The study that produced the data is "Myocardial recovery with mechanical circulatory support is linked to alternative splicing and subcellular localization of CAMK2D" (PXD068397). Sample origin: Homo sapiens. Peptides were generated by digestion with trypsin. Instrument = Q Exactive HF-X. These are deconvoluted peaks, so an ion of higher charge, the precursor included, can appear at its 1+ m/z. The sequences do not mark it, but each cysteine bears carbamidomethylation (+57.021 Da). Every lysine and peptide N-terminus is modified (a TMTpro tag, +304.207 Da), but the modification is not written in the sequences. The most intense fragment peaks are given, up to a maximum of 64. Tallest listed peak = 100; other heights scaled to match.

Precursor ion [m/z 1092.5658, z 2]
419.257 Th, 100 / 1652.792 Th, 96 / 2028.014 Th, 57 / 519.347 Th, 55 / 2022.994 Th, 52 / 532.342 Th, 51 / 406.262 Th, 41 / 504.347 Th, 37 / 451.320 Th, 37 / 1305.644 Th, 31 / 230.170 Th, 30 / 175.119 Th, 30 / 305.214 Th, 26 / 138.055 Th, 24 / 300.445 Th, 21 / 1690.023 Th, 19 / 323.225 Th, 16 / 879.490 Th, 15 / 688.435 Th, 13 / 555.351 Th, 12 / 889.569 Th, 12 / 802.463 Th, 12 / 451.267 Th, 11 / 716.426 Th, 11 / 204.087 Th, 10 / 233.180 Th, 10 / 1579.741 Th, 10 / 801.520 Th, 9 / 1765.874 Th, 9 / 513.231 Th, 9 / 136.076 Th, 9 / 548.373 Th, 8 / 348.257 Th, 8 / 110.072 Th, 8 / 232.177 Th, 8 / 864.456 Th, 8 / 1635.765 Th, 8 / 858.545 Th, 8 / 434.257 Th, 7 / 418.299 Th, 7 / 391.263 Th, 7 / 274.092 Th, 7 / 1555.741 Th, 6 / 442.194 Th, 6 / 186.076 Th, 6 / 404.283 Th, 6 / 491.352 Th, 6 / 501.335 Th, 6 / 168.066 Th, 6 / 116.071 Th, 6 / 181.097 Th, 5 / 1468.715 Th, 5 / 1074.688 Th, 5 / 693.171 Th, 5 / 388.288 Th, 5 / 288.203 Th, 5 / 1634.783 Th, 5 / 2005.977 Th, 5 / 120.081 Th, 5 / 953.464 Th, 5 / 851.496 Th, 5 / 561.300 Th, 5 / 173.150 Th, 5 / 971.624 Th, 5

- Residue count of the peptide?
  Length: 16 residues.

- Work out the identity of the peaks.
  136.076 (imm(Y)), 175.119 (y1), 288.203 (y2), 305.214 (cleaved tag), 391.263 (a1), 419.257 (b1), 442.194 (internal PDTQ), 451.267 (y3), 504.347 (a2), 513.231 (internal PDTQA), 532.342 (b2), 688.435 (a4), 716.426 (b4), 851.496 (a5), 864.456 (y7), 879.490 (b5), 1305.644 (y11), 1468.715 (y12), 1555.741 (y13), 1634.783 (y14-H2O), 1635.765 (y14-NH3), 1652.792 (y14), 1765.874 (y15)

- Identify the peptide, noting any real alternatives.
  * NIPSYPDTQAVNEYLR 99%